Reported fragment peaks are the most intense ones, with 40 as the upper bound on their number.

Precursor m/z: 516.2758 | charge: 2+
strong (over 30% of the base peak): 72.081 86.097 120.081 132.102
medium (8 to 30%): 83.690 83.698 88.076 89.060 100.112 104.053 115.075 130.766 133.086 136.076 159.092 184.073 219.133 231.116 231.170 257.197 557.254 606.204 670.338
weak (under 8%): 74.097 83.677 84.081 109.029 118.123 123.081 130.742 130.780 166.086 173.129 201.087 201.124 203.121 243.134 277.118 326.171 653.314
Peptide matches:
* AEENLLMVL (high, 99%)
Modifications: none; Chemical formula: C45H78N10O15S; Bond coverage: 5 of 8; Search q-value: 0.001; From protein: Conserved oligomeric Golgi complex subunit 4 (COG4, Q9H9E3); Position in protein: 247-255; Organism: Homo sapiens
Peak labels:
- y1+, 132.10
- y2+, 231.17
- b2+, 201.09
- b5+, 557.25
- b6+, 670.34
- b6-NH3+, 653.31
- internal MV-CO, 203.12
- internal MV, 231.12
- immonium V, 72.08
- immonium L/I, 86.10
- immonium M, 104.05

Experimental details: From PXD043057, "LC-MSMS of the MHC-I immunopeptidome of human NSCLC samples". The sample was sourced from Homo sapiens. The sample: material: lung tumor tissue; clinical group: non-small cell lung carcinoma; extract: MHC class I immunoprecipitation (W6/32), eluted peptides. The spectra come from peptides that were not subjected to protease digestion. Tandem mass spectra were obtained on orbitrap.